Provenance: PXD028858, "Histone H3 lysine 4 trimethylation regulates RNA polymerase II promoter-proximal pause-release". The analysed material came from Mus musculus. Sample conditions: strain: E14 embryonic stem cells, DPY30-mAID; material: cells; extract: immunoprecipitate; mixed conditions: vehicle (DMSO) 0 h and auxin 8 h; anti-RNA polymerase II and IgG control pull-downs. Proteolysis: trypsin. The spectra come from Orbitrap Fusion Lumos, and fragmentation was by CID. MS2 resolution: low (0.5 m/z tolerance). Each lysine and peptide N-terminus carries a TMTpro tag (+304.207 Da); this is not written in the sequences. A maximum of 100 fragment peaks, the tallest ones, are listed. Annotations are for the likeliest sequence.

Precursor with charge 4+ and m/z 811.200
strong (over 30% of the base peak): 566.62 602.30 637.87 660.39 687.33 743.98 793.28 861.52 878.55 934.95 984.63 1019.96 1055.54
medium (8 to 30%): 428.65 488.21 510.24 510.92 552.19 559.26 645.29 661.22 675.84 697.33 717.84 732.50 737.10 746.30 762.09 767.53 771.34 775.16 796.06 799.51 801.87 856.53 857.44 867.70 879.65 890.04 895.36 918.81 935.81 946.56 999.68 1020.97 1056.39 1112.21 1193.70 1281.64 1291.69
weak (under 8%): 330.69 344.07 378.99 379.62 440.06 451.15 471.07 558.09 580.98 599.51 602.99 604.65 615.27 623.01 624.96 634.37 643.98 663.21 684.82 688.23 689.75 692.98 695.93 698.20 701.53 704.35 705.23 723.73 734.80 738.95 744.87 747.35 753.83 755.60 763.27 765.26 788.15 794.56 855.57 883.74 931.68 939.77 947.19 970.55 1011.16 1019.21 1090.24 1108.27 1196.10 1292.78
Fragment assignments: 488.21 = y5; 559.26 = y6; 675.84 = y13++; 732.50 = y14++; 878.55 = y16++; 934.95 = y17++; 984.63 = y18++; 1019.96 = y19++; 1055.54 = y20++; 1112.21 = y21++; 1193.70 = y22++; 1291.69 = y24++; 660.39 = b5; 856.53 = b7; 743.98 = b13++; 890.04 = b15++; 946.56 = b16++; 1108.27 = b19++; 799.51 = b14-H2O++; 661.22 = b5 M+1; 857.44 = b7 M+1
Peptide: VGAGAPVYLAAVLEYLTAEILELAGNAAR and a sodium ion in place of a proton (+21.982 Da), position not fixed by the fragments
Chance of being right: 90%
Observed mass: 3240.771 Da